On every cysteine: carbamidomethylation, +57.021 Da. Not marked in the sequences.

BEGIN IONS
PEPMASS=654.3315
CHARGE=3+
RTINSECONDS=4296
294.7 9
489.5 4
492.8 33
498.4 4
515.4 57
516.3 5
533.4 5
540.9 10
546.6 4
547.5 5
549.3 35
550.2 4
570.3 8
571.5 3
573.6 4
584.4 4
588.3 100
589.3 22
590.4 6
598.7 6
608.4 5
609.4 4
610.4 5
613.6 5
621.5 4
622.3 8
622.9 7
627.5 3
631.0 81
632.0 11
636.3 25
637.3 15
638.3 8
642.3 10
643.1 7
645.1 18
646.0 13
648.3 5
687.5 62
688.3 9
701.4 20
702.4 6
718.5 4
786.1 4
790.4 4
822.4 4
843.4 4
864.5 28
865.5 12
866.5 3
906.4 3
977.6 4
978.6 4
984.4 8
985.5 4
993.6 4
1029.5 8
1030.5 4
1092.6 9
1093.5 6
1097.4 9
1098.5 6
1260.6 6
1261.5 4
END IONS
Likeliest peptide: NLNQNSQNALYIPTNTR 90%
Molecular formula: C82H133N27O29
Calculated monoisotopic mass: 1959.9763 Da
Mass error: -1.8 ppm
Backbone bonds with an ion: 6 of 16
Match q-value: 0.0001
Observed mass: 1959.973 Da
Order not shown by the fragments: N1-N5, S6-A9, P13-N15, T16-R17
Identified fragments: 588.3 (y5+) | 294.7 (y5++) | 701.4 (y6+ +I) | 864.5 (y7+ +Y) | 977.6 (y8+ +L) | 489.5 (y8++) | 584.4 (b5+) | 984.4 (b9+) | 492.8 (b9++) | 1097.4 (b10+ +L) | 549.3 (b10++) | 1260.6 (b11+ +Y) | 631.0 (b11++) | 687.5 (b12++ +I) | 843.4 (b15++ +PTN) | 570.3 (y5-H2O+) | 622.3 (b11-H2O++ or b11-NH3++) | 571.5 (y5-H2O+ M+1) | 589.3 (y5+ M+1) | 702.4 (y6+ M+1) | 865.5 (y7+ M+1) | 985.5 (b9+ M+1) | 1098.5 (b10+ M+1) | 1261.5 (b11+ M+1)

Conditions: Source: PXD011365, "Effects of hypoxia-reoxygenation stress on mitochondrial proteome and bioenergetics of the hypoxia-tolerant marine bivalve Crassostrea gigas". The sample material stems from Magallana gigas. Sample conditions: material: gill mitochondria; extract: phosphoprotein-enriched mitochondrial proteins. Protein cleavage by trypsin. Fragmentation by CID. Low-resolution MS/MS; allow 0.5 m/z on fragment masses.